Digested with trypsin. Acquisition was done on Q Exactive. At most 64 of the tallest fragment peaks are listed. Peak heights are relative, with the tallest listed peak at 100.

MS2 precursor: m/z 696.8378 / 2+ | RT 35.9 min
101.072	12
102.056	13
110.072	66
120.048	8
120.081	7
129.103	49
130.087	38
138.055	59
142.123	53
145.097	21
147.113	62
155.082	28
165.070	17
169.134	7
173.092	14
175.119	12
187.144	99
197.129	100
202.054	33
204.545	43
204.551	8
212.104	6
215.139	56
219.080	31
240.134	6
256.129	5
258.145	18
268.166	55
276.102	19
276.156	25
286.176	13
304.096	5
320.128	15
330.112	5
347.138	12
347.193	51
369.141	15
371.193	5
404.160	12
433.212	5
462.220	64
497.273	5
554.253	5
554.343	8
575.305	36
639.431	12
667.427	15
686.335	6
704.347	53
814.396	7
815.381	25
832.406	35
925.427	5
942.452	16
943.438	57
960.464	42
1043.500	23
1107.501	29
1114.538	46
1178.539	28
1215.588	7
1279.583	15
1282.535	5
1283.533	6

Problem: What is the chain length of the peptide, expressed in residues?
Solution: It contains 12 residues.

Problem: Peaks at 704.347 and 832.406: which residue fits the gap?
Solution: With a residue mass of 128.059, glutamine (Q) matches the gap of 128.059.

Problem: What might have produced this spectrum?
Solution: ITAM[+15.9949]QQELDAEK (prob. 0.99)

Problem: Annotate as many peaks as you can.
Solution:
101.072: immonium Q
102.056: immonium E
129.103: y1-H2O
130.087: y1-NH3
145.097: internal-TA-CO
147.113: y1
155.082: internal-TA-H2O
173.092: internal-TA
187.144: a2
197.129: b2-H2O
215.139: b2
219.080: internal-AM[+15.9949]
258.145: y2-H2O
268.166: b3-H2O
276.102: internal-M[+15.9949]Q
276.156: y2
286.176: b3
320.128: internal-TAM[+15.9949]
347.138: internal-AM[+15.9949]Q
347.193: y3
371.193: internal-QEL
404.160: internal-M[+15.9949]QQ
433.212: b4
462.220: y4
497.273: b5-CH4SO
554.253: y9++
575.305: y5
686.335: y6-H2O
704.347: y6
814.396: y7-H2O
815.381: y7-NH3
832.406: y7
942.452: y8-H2O
943.438: y8-NH3
960.464: y8
1043.500: y9-CH4SO
1107.501: y9
1114.538: y10-CH4SO
1178.539: y10
1215.588: y11-CH4SO
1279.583: y11

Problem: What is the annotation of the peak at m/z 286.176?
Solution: The signal at m/z 286.176 is annotated b3: the first 3 residues (ITA), charge 1+.